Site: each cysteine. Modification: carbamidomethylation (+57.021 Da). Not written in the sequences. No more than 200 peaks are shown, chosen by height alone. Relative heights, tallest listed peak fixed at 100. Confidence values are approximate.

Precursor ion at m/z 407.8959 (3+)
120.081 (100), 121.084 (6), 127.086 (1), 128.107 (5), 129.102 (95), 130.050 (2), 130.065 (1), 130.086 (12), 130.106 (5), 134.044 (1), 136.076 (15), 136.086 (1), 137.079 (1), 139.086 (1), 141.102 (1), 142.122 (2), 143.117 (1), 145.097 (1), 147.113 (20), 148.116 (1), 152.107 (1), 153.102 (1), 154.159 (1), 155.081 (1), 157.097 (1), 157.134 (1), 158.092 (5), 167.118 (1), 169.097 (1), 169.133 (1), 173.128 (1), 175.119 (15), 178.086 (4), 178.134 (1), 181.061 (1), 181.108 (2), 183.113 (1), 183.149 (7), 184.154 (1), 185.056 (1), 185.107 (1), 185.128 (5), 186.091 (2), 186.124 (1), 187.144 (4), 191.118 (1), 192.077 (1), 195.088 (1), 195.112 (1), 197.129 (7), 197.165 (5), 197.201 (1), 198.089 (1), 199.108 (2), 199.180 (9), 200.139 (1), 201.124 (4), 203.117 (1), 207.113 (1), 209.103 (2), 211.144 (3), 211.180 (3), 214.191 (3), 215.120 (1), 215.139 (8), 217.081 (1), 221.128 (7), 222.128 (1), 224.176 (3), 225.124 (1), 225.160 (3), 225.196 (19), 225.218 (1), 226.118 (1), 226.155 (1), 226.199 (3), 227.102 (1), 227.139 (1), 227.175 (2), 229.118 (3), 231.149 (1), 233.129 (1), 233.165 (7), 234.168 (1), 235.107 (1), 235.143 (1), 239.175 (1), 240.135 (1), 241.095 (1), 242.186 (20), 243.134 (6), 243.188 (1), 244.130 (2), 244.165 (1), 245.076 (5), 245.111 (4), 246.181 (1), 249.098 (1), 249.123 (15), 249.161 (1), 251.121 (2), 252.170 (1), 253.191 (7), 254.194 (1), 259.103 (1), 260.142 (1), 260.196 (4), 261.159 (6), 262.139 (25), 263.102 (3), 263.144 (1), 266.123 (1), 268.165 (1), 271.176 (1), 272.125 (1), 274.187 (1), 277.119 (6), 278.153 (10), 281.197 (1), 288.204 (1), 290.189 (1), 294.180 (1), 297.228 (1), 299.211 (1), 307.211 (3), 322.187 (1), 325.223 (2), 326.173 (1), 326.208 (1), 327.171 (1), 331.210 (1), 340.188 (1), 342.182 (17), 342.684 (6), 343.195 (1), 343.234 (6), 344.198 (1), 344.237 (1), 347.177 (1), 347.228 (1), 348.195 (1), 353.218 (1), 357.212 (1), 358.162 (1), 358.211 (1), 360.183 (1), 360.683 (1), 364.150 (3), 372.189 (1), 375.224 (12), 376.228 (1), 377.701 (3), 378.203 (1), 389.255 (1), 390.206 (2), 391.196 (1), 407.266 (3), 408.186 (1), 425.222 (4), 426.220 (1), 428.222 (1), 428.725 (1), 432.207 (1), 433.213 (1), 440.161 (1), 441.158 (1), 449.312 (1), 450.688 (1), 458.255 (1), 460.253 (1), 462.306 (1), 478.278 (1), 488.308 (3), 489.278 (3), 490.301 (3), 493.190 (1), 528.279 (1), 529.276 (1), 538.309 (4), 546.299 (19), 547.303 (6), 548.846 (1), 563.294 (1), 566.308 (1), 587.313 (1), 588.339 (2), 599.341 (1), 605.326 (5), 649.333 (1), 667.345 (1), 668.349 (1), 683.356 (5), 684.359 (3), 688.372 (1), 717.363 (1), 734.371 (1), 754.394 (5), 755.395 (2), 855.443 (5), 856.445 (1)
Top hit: KLTFDELLKD
Match confidence: confident, 99%
Mods: none
Elemental formula: C56H92N12O18
Calculated monoisotopic mass: 1220.6653 Da
Mass error: +0.5 ppm
Matched intensity: 28%
Backbone bonds with an ion: 8 of 9
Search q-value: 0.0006
Measured neutral mass: 1220.666 Da
Stretches of unproven order: K1-L2
Peak annotations: 120.081 = imm F; 262.139 = y2; 242.186 = b2; 375.224 = y3; 121.084 = imm F isotope; 343.234 = b3; 605.326 = b5; 245.111 = y2-NH3; 488.308 = y4; 224.176 = b2-H2O; 225.160 = b2-NH3; 214.191 = a2; 490.301 = b4; 364.150 = int(TFD); 325.223 = b3-H2O; 244.130 = y2-H2O; 462.306 = a4; 243.188 = b2 isotope; 134.044 = y1; 326.208 = b3-NH3; 587.313 = b5-H2O; 599.341 = y5-H2O; 357.212 = y3-H2O; 734.371 = b6; 376.228 = y3 isotope; 263.144 = y2 isotope; 493.190 = int(TFDE); 344.237 = b3 isotope; 358.162 = int(DEL)

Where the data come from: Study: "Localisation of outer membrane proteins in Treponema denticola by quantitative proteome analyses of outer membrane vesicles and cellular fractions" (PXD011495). The sample originates from Treponema denticola ATCC 35405. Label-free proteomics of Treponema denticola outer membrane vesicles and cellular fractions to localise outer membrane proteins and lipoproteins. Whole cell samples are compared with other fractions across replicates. Experimental condition: strain: ATCC 35405. The protease used was trypsin. The spectra were recorded on Q Exactive.